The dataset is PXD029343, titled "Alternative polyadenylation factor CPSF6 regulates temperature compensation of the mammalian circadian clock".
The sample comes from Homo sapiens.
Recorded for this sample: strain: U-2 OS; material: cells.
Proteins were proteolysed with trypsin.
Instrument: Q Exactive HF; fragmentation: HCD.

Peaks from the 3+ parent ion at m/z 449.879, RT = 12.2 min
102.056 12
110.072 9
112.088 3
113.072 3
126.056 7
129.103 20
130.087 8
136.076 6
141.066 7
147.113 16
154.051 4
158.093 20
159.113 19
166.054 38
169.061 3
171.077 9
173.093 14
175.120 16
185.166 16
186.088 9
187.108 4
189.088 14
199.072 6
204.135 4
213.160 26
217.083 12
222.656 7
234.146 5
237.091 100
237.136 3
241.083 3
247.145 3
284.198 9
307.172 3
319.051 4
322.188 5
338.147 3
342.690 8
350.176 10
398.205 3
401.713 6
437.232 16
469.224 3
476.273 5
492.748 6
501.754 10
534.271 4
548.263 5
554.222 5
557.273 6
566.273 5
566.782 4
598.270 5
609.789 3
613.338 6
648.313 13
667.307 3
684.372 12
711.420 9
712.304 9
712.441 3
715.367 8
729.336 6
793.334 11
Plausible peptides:
- ESEEANEDLRR (0.99)
PTMs: none | Formula: C52H86N18O24 | Intensity explained: 22% | Backbone bonds with an ion: 7 of 10 | Measured neutral mass: 1346.615 Da
Ions assigned:
* 102.056 = a1
* 112.088 = Imm-R-17
* 158.093 = y1-17
* 175.120 = y1
* 189.088 = a2
* 199.072 = b2-18
* 217.083 = b2
* 222.656 = y3(2+)
* 401.713 = y6(2+)
* 437.232 = y7(2+)
* 492.748 = y8-18(2+)
* 501.754 = y8(2+)
* 557.273 = y9-18(2+)
* 566.273 = y9(2+)
* 609.789 = y10(2+)